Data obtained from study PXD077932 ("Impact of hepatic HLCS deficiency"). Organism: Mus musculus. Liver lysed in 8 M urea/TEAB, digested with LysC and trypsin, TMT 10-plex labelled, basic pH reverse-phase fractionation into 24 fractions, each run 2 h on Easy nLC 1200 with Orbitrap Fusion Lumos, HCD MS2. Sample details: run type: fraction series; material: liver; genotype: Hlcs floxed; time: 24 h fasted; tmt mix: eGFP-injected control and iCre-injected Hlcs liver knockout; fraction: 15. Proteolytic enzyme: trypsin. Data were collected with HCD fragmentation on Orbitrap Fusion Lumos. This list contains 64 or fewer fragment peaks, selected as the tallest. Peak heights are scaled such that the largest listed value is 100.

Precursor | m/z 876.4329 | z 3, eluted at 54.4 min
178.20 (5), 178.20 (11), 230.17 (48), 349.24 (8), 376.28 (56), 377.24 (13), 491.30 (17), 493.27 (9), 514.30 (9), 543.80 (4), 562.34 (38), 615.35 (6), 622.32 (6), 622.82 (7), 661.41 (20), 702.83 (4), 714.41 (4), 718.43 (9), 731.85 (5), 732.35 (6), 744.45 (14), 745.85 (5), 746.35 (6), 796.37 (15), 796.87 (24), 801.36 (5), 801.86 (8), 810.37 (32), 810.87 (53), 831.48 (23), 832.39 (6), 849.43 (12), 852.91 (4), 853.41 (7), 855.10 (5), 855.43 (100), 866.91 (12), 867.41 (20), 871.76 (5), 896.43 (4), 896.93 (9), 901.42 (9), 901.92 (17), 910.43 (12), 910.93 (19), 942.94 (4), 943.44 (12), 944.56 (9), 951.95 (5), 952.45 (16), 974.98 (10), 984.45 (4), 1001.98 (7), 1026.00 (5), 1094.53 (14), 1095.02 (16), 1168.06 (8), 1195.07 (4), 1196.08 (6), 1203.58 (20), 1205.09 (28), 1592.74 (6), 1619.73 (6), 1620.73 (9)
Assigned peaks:
376.28	y1
810.87	b11^2+ isotope
230.17	cleaved tag
562.34	y3
810.37	b11^2+
831.48	y6-64
867.41	b12^2+ isotope
661.41	y4
910.93	b13^2+ isotope
901.92	b13-18^2+ isotope
491.30	y2
744.45	y5-64
377.24	b1
866.91	b12^2+
910.43	b13^2+
901.42	b13-18^2+
514.30	b2
493.27	b6^2+
944.56	y7-64
1620.73	b11 isotope
349.24	a1
801.86	b11-17^2+
622.82	b8^2+ isotope
615.35	b3
622.32	b8^2+
1619.73	b11
746.35	b10^2+ isotope
745.85	b10^2+
855.10	precursor-64^3+
801.36	b11-18^2+
714.41	b4
Leading candidate: (tmt)-FHTVRDEEC(cam)SELSM(ox)VADK(tmt)
Confidence: very high
Elemental formula: C105[13C]8H181N27[15N]2O38S2; Theoretical neutral mass: 2626.2773 Da; Precursor error: -0.2 ppm; Explained intensity: 56%; Cleavages seen: 14 of 17; Order taken from the database: R5-D6, C9-S10